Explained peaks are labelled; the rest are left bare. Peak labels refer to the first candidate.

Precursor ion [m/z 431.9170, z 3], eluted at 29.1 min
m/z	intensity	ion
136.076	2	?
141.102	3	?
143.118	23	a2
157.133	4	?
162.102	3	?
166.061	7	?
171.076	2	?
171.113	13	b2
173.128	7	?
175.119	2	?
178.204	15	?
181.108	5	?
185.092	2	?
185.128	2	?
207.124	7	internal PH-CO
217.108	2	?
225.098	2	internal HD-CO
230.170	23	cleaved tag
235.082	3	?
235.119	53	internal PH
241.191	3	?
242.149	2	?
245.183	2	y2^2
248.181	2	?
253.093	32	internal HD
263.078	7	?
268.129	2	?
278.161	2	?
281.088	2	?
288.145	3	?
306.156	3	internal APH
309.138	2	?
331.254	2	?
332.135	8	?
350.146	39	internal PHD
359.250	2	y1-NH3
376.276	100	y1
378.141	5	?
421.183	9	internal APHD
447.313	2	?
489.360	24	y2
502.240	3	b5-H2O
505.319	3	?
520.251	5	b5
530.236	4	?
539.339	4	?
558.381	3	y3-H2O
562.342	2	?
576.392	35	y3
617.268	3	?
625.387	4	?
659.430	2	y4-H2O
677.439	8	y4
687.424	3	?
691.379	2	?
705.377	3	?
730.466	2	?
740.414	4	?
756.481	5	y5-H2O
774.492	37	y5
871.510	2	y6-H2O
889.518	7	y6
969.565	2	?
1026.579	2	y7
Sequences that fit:
1) VAPHDPTSLK[TMT6plex] (0.99)
Modified residues: a TMT 6/10/11-plex tag on K10; Formula: C55[13C]4H97N14[15N]O17; Calculated monoisotopic mass: 1292.7291 Da; Precursor error: +0.0 ppm; Matched intensity: 76%; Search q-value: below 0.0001; From protein: Leukemia inhibitory factor receptor (Lifr, P42703); Measured neutral mass: 1292.729 Da

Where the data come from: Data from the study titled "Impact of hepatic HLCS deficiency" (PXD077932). Sampled organism(s): Mus musculus. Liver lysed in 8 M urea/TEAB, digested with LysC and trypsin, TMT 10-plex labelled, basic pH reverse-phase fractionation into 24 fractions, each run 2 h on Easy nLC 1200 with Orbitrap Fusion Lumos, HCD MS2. Conditions of this sample: run type: fraction series; material: liver; genotype: Hlcs floxed; time: 24 h fasted; tmt mix: eGFP-injected control and iCre-injected Hlcs liver knockout; fraction: 20. Digestion: trypsin. Instrument used: Orbitrap Fusion Lumos. Fragmentation used: HCD.